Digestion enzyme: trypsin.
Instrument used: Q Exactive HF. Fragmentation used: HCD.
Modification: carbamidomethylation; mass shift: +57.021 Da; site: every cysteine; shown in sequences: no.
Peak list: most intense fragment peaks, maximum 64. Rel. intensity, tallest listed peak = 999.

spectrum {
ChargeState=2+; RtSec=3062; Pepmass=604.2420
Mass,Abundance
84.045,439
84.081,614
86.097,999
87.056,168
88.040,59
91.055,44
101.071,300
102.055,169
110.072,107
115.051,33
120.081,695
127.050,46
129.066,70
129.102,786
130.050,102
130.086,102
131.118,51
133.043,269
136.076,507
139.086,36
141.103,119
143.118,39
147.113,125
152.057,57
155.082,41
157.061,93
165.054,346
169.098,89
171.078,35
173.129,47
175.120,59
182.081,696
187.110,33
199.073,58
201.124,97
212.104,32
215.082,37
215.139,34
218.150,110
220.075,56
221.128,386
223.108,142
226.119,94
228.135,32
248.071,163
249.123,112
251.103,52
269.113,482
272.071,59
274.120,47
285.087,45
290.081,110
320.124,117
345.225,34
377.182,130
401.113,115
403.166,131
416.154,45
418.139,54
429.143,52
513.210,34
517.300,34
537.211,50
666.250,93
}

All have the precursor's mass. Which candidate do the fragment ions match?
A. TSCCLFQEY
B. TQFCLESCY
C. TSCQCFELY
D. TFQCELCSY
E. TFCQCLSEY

D, sequence TFQCELCSY.

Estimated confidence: secure
Assigned peaks: 182.081 y1; 269.113 y2; 429.143 y3; 249.123 b2; 377.182 b3; 537.211 b4; 666.250 b5; 251.103 y2-H2O; 221.128 a2; 220.075 int CS-CO; 248.071 int CS; 272.071 int CE-H2O; 274.120 int LC; 290.081 int CE; 403.166 int CEL; 418.139 int QCE; 84.045 immonium E-H2O; 86.097 immonium L/I; 101.071 immonium Q; 102.055 immonium E; 120.081 immonium F; 133.043 immonium C(cam); 136.076 immonium Y